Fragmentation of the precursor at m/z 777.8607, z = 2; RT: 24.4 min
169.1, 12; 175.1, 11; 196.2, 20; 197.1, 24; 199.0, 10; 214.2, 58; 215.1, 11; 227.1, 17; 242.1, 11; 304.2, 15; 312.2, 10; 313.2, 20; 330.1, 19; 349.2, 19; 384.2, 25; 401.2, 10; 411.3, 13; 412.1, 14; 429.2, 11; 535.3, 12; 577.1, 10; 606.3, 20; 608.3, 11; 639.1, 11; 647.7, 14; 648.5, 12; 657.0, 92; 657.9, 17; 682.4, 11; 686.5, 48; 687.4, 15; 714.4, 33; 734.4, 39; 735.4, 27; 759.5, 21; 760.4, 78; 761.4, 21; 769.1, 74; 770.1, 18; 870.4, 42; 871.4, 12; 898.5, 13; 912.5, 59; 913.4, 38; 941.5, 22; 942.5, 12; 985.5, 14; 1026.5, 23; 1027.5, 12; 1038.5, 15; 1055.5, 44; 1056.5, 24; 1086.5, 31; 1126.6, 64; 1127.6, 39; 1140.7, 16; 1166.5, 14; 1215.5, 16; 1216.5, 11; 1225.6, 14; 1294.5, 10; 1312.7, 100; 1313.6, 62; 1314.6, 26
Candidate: QSNVANATYAADSSR 0.99
Modifications: none | Chemical formula: C62H99N21O26 | Precursor error: -0.1 ppm | Backbone bonds with an ion: 9 of 14 | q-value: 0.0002 | Observed mass: 1553.707 Da
Assignments: y1 at 175.1; b2-NH3 at 199.0; b3-H2O at 312.2; b3-NH3 at 313.2; b3 at 330.1; y3 at 349.2; a4 at 401.2; b4-H2O at 411.3; b4-NH3 at 412.1; b4 at 429.2; y5 at 535.3; y6 at 606.3; precursor-H2O(2+) at 769.1; y8 at 870.4; y8+i at 871.4; y9 at 941.5; y9+i at 942.5; y10 at 1055.5; y10+i at 1056.5; y11 at 1126.6; y11+i at 1127.6; y12 at 1225.6

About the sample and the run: An anaerobic enrichment culture dominated by Acetobacterium wieringae (with a minor Comamonas sp.) was grown on H2/bicarbonate with or without isoprene to find proteins involved in isoprene reduction to methylbutene. Label-free comparative metaproteomics of replicate cultures from both conditions was combined with metagenome-assembled genomes. Proteins were proteolysed with trypsin. Acquisition: HCD on Orbitrap Fusion Lumos. Fragment m/z values are accurate only to about 0.5.